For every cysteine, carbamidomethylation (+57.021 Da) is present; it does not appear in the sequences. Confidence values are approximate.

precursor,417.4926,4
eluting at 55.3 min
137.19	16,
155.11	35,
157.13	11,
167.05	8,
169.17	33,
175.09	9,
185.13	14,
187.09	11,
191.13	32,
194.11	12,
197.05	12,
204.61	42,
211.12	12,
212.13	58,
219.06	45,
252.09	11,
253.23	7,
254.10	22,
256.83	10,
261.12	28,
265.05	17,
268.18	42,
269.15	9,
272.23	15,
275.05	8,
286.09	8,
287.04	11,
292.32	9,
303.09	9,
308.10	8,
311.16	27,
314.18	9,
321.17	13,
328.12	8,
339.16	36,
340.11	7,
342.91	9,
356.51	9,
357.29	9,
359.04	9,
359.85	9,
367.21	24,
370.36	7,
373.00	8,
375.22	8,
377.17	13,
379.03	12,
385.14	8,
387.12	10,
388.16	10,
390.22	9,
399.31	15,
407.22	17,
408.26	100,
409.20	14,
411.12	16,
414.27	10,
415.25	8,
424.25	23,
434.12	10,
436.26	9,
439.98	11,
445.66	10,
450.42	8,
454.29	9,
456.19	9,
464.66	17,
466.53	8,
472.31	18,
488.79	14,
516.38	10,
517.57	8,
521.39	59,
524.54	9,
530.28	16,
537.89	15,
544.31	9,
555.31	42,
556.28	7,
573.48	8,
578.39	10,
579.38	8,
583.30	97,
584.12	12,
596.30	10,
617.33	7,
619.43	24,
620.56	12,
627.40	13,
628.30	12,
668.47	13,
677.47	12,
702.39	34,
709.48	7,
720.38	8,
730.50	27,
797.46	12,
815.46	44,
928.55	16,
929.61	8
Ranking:
#1 FALPTAHHTLGLPVGK[Label:13C(6)15N(2)]	very high, 99%
Modifications: a heavy SILAC label on K16
Elemental formula: C72[13C]6H123N19[15N]2O19
Intensity explained: 36%
Backbone bonds with an ion: 10 of 15
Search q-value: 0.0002
Protein match: NADH-cytochrome b5 reductase 1 (CYB5R1, Q9UHQ9)
Protein positions: 66-81
Measured neutral mass: 1665.941 Da
Residues whose order the peaks leave open: F1-A2, P4-T5, A6-T9
Ions assigned:
- 155.11: y1
- 212.13: y2
- 311.16: y3
- 408.26: y4
- 204.61: y4²⁺
- 521.39: y5
- 578.39: y6
- 668.47: y13²⁺
- 219.06: b2
- 530.28: b5
- 488.79: b9²⁺
- 194.11: y2-H2O
- 390.22: y4-H2O
- 314.18: b3-H2O
- 583.30: b6-H2O
- 720.38: b7-H2O
- 191.13: a2
- 409.20: y4 13C
- 584.12: b6-H2O 13C

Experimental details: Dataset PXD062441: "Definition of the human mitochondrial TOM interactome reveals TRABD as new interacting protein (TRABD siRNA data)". The sample material stems from Homo sapiens. Experimental condition: strain: HEK293 Flp-In T-REx; material: whole cell lysate; medium: SILAC DMEM high glucose with 10% dialyzed FBS; time: 72 h after siRNA transfection; silac mix: TRABD siRNA versus non-targeting siRNA. The peptides come from proteins digested with trypsin. Mass spectrometer Orbitrap Ascend, fragmentation HCD. Fragment tolerance: 0.5 m/z.